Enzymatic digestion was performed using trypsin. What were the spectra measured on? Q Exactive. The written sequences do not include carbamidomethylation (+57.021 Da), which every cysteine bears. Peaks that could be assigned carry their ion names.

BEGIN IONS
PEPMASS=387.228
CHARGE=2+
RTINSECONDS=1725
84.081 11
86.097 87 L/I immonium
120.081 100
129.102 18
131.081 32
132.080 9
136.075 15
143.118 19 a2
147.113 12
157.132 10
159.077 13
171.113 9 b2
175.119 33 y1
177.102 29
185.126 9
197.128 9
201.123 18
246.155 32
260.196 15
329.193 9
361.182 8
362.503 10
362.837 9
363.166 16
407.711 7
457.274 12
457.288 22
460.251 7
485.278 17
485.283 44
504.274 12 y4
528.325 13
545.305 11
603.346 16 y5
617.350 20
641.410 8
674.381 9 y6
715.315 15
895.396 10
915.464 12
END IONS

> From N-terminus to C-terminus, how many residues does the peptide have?
Number of residues: 7.

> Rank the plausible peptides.
VAVESLR (98%)

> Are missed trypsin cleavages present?
No, none.